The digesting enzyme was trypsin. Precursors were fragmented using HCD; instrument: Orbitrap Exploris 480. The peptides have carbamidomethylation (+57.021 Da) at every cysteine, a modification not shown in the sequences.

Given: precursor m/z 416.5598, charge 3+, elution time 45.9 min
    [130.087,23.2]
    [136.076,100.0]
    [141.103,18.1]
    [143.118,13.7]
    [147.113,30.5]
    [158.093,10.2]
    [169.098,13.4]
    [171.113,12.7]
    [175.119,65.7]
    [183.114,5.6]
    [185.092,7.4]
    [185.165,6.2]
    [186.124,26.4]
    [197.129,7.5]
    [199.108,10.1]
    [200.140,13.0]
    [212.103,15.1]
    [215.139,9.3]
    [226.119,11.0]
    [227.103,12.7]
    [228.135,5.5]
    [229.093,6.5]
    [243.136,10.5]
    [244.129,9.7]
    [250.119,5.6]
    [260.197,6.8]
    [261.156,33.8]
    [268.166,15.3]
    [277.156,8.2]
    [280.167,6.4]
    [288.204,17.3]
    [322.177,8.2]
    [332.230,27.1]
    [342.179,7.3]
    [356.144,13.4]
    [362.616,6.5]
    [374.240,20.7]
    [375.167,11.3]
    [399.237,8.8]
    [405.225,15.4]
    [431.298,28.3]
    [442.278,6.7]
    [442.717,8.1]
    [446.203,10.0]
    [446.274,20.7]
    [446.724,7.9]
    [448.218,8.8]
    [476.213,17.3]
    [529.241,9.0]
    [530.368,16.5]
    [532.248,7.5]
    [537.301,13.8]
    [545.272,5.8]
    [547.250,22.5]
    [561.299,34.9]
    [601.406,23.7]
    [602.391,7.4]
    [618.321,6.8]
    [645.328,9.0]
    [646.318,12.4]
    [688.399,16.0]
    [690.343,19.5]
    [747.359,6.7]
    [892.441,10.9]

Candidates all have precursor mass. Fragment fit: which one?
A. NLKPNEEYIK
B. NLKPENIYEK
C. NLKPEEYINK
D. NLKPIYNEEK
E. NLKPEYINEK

Answer: C (NLKPEEYINK). Matched b and y ion counts: 5 for A, 5 for B, 7 for C, 4 for D and 4 for E.

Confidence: 99%
Fragment annotation: y1 = 147.113, y2 = 261.156, y3 = 374.240, y4 = 537.301, y7 = 892.441, y7 2+ = 446.724, b2 = 228.135, y1-NH3 = 130.087, y2-NH3 = 244.129, a2 = 200.140, int. PEE = 356.144, immonium Y = 136.076